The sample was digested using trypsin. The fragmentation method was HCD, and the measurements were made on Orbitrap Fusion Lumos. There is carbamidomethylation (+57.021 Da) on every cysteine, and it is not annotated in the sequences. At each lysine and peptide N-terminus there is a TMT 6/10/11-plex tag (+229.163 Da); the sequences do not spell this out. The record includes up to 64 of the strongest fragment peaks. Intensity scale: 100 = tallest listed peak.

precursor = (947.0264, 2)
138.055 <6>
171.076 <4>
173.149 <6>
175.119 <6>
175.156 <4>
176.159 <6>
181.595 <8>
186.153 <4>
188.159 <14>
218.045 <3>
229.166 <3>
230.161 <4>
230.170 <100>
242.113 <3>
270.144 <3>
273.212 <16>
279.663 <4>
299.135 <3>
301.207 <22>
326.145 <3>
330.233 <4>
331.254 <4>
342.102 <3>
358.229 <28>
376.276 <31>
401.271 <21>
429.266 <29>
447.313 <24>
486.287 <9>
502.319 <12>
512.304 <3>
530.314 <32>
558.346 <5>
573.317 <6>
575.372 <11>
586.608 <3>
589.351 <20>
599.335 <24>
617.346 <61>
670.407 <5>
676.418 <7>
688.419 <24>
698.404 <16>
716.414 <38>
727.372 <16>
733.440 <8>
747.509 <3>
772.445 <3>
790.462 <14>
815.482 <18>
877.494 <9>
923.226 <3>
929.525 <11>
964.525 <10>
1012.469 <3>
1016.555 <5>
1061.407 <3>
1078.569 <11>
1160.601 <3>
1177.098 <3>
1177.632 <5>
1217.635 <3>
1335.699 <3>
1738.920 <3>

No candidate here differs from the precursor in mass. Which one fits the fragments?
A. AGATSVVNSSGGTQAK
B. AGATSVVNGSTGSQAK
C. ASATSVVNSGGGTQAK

A: AGATSVVNSSGGTQAK. Number of matched b and y ions: 21 for A, 14 for B and 9 for C.

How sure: almost certain
Fragment annotation: 230.170 whole tag | 273.212 a1 | 301.207 b1 | 330.233 a2 | 358.229 b2 | 376.276 y1 | 401.271 a3 | 429.266 b3 | 447.313 y2 | 502.319 a4 | 512.304 b4-18 | 530.314 b4 | 558.346 y3-17 | 575.372 y3 | 589.351 a5 | 599.335 b5-18 | 617.346 b5 | 676.418 y4 | 688.419 a6 | 698.404 b6-18 | 716.414 b6 | 733.440 y5 | 772.445 y6-18 | 790.462 y6 | 815.482 b7 | 877.494 y7 | 929.525 b8 | 964.525 y8 | 1016.555 b9 | 1078.569 y9 | 1160.601 b11 | 1177.632 y10 | 1217.635 b12